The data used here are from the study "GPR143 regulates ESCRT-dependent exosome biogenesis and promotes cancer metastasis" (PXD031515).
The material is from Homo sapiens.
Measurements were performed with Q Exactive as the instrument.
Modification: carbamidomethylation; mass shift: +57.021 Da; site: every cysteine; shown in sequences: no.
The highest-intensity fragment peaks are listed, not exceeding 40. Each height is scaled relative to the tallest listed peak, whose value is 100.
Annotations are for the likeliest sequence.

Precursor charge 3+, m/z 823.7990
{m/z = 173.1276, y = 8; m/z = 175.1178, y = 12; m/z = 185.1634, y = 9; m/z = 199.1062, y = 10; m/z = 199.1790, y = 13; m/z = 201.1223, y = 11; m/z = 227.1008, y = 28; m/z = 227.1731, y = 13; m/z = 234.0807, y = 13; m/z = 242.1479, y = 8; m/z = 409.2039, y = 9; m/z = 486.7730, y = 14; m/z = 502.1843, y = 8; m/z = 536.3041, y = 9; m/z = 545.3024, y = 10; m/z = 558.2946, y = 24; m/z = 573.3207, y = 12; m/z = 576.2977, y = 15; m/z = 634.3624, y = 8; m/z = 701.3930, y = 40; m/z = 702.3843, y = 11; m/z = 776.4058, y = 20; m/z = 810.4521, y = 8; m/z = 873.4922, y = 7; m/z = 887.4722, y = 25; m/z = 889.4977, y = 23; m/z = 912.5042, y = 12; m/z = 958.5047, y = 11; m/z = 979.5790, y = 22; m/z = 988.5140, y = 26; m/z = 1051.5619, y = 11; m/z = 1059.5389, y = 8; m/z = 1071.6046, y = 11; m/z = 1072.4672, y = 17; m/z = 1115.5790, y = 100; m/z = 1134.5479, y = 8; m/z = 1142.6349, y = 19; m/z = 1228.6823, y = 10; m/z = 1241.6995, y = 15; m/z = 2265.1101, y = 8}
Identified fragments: nothing assigned
Rank 1: none found
Precursor neutral mass: 2468.375 Da